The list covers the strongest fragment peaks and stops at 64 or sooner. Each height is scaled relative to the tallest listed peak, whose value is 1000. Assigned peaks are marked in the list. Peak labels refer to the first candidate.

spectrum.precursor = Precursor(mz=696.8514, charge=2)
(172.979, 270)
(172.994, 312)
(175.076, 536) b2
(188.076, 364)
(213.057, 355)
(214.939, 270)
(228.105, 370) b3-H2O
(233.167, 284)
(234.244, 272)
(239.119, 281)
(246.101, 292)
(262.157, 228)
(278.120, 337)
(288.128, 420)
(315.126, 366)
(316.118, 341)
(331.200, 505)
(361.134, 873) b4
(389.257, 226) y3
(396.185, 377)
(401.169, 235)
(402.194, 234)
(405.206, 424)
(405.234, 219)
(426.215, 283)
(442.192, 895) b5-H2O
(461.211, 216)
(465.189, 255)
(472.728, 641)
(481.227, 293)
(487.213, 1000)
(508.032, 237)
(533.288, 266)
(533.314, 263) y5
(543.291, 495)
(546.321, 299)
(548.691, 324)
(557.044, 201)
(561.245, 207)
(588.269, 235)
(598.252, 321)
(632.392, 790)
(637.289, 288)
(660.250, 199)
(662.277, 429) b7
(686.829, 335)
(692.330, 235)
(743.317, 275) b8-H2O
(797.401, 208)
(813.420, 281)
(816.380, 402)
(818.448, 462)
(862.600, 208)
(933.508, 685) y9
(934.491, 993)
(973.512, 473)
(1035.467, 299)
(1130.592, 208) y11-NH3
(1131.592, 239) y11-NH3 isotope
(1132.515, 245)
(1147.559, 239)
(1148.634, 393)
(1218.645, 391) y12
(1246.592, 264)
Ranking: {"SSADVDSVVSGTLR": 0.60}
Neutral mass: 1391.688 Da

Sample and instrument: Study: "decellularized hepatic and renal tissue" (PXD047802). The sample was prepared from Mus musculus. Proteins were proteolysed with trypsin. Measured on impact II.